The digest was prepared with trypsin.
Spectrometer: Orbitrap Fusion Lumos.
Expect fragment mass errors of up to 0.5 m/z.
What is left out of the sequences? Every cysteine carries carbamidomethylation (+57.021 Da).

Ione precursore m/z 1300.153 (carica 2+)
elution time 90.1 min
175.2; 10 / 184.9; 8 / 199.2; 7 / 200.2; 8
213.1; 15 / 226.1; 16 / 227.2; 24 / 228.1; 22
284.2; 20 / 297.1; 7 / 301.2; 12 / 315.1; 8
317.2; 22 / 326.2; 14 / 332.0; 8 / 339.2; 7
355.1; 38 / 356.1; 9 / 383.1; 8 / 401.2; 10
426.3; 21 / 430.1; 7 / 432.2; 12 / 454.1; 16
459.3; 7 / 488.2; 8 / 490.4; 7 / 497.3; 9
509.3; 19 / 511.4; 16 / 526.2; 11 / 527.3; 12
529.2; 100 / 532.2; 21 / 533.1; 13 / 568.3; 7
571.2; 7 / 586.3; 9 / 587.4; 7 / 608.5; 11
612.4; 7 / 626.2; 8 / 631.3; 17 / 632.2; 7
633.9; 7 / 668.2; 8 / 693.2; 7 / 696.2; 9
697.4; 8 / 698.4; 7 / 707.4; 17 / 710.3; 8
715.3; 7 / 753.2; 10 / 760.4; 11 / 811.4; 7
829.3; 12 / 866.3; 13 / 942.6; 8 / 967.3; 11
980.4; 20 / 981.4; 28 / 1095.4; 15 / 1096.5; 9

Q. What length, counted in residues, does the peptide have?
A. 24 residues.

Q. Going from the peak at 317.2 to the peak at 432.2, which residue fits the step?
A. That is a gap of 115.0, so it matches aspartate (D) (residue mass 115.0).

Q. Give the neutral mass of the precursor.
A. 2598.291 Da, calculated as (m/z − 1.00728) × 2.

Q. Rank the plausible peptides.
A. NIMEAHGLTNANFMIINSVPDLGK
Estimated confidence: confident
Alternative assignments: -

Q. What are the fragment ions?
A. y5 = 529.2; y3 = 317.2; b2 = 228.1; b13++ = 707.4; b8 = 866.3; y8 = 829.3; y4 = 432.2; b9 = 967.3; b7 = 753.2; b6 = 696.2; a2 = 200.2; y9 = 942.6; a6 = 668.2; b4 = 488.2; y7 = 715.3; y8-H2O = 811.4

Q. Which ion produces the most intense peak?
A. mz=529.2; ion=y5; description=the last 5 residues (PDLGK), charge 1+

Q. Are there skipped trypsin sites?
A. No missed cleavages.